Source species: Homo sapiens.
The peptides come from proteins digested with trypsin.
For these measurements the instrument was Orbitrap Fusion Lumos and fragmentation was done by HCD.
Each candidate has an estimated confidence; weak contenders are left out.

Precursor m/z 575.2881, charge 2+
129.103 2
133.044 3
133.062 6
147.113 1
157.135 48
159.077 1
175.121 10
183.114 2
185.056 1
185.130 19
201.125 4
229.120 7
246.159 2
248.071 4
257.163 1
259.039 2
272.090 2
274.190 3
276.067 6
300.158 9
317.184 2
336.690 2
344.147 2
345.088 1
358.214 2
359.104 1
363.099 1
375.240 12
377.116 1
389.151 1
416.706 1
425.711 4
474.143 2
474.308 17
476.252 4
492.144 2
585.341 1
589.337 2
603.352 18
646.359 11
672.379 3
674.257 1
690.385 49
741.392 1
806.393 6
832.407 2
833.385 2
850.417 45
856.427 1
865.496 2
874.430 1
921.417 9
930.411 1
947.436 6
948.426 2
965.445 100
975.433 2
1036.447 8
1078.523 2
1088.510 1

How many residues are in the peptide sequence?
10 residues long.

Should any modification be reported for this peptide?
Modified: yes (carbamidomethylation on C4).

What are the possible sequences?
ALDC[Carbamidomethyl]SEVTVR
Probability: 99%
Other candidates: none close

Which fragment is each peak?
m/z 133.044: Imm-C(cam)
m/z 157.135: a2+
m/z 175.121: y1+
m/z 183.114: VT-H2O internal
m/z 185.130: b2+
m/z 201.125: VT internal
m/z 229.120: LD internal
m/z 248.071: C[Carbamidomethyl]S internal
m/z 257.163: y2-NH3+
m/z 274.190: y2+
m/z 276.067: DC[Carbamidomethyl] internal
m/z 300.158: b3+
m/z 336.690: y6-H2O++
m/z 345.088: DC[Carbamidomethyl]S-H2O internal
m/z 358.214: y3-NH3+
m/z 359.104: C[Carbamidomethyl]SE-H2O internal
m/z 363.099: DC[Carbamidomethyl]S internal
m/z 375.240: y3+
m/z 377.116: C[Carbamidomethyl]SE internal
m/z 389.151: LDC[Carbamidomethyl] internal
m/z 416.706: y7-H2O++
m/z 425.711: y7++
m/z 474.308: y4+
m/z 492.144: DC[Carbamidomethyl]SE internal
m/z 585.341: y5-H2O+
m/z 603.352: y5+
m/z 672.379: y6-H2O+
m/z 690.385: y6+
m/z 832.407: y7-H2O+
m/z 833.385: y7-NH3+
m/z 850.417: y7+
m/z 947.436: y8-H2O+
m/z 948.426: y8-NH3+
m/z 965.445: y8+
m/z 1078.523: y9+

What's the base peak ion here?
The annotation at m/z 965.445 is y8+, which stands for the last 8 residues (DCSEVTVR), charge 1+.

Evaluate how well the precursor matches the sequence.
Using the theoretical m/z of 575.2821, one obtains an error of +10.5 ppm.